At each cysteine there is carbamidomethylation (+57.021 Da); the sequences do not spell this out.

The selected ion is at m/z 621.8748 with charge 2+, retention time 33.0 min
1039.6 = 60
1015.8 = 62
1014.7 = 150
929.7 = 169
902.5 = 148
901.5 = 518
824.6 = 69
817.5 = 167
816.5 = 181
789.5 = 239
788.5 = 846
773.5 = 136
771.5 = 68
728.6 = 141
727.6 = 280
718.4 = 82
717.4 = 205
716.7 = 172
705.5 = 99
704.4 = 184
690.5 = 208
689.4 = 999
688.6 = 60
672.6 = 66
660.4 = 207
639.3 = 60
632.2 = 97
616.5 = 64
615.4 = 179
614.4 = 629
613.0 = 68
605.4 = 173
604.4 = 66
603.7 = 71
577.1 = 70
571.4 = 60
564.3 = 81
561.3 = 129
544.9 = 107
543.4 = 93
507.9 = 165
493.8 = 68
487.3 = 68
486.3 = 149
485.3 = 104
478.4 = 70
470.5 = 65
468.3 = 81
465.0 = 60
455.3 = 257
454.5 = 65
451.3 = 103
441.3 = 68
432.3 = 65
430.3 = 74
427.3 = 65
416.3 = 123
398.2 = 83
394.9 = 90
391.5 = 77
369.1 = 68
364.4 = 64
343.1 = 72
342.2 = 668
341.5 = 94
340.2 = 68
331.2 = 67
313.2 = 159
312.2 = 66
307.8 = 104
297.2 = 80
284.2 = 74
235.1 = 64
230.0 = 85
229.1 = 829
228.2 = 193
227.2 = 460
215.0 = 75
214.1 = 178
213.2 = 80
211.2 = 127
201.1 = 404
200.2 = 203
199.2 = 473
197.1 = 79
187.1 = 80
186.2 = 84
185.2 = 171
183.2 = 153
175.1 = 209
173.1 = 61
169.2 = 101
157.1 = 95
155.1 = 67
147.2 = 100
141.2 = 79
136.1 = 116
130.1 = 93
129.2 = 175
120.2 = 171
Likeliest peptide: DLLLVGSELRK (99%)
Mods: none; Chemical formula: C55H99N15O17; Cleavages seen: 6 of 10; Neutral mass: 1241.735 Da
Matched peaks: y1-H2O (129.2) | y1 (147.2) | a2 (201.1) | b2-H2O (211.2) | b2 (229.1) | b3 (342.2) | y7^2+ (394.9) | y3 (416.3) | a4 (427.3) | y8^2+ (451.3) | b4 (455.3) | y9^2+ (507.9) | precursor-H2O^2+ (613.0) | y6 (689.4) | y6 isotope (690.5) | y7-NH3 (771.5) | y7 (788.5) | y7 isotope (789.5) | y8 (901.5) | y8 isotope (902.5) | y9 (1014.7) | y9 isotope (1015.8)

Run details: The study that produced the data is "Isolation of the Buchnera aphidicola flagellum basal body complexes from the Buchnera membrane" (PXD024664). Organism of origin: Buchnera aphidicola str. APS (Acyrthosiphon pisum). Sample details: strain: APS (symbiont of Acyrthosiphon pisum); material: Buchnera cells isolated from pea aphids; host: Acyrthosiphon pisum line LSR1, 4th instar. The digestion used trypsin. The data come from Orbitrap Fusion. The fragment scans are low resolution (about ±0.5 m/z).